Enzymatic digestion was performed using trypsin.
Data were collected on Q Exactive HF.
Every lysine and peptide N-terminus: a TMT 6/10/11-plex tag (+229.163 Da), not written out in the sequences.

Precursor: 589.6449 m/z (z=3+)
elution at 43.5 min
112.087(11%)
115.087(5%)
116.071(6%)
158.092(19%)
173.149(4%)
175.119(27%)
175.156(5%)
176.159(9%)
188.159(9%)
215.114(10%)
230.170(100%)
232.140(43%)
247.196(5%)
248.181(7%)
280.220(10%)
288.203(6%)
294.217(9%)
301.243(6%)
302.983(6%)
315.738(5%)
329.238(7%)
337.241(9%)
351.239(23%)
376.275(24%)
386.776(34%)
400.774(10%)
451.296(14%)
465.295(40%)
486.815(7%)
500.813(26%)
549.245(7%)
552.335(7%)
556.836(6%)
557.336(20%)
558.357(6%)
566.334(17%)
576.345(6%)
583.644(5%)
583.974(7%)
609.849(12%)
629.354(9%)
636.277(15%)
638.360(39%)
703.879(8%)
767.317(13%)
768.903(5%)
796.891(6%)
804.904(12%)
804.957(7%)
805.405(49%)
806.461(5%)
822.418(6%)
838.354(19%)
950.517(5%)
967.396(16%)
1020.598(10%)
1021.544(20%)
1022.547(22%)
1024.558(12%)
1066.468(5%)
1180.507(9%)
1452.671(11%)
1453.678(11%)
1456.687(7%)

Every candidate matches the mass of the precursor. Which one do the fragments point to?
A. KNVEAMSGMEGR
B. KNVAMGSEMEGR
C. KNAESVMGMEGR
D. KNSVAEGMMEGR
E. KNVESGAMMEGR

A fits best.

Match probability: 99%
Fragment ions:
immonium R-NH3 112.09
y1-NH3 158.09
y1 175.12
y2-NH3 215.11
tag ion 230.17
y2 232.14
b1^2 294.22
b2^2 351.24
b3^2 400.77
b4^2 465.30
b5^2 500.81
y5 549.25
b6^2 566.33
prec-H2O^3 583.64
prec-NH3^3 583.97
b7^2 609.85
b8-H2O^2 629.35
y6 636.28
b8^2 638.36
b9^2 703.88
y7 767.32
y8 838.35
y9 967.40
y10 1066.47
y11 1180.51